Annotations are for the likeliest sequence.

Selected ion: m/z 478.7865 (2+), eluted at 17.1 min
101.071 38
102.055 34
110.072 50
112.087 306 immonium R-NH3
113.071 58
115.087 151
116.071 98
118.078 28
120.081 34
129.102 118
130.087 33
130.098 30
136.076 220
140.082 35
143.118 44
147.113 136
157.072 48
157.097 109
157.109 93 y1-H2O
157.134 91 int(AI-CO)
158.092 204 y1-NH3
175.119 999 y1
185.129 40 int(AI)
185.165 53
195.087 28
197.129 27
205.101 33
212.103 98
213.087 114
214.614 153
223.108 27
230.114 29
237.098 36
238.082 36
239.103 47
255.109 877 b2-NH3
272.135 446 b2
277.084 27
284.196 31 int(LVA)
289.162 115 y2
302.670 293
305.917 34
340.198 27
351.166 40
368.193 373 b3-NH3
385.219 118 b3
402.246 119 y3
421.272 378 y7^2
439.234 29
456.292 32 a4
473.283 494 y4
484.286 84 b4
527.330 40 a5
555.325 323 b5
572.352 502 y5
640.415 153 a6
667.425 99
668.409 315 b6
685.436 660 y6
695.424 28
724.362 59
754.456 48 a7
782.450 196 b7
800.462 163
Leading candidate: DRLVAINR - 99%
Chemical formula: C40H73N15O12
Calculated monoisotopic mass: 955.5563 Da
Error: +2.2 ppm
Share of listed intensity explained: 72%
Bonds covered: 7 of 7
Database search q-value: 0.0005
Neutral mass: 955.558 Da
Residues whose order the peaks leave open: none

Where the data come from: Sample details: organism: mouse gut metagenome; material: faeces. Proteins were proteolysed with trypsin. Mass spectrometer Q Exactive HF, fragmentation HCD.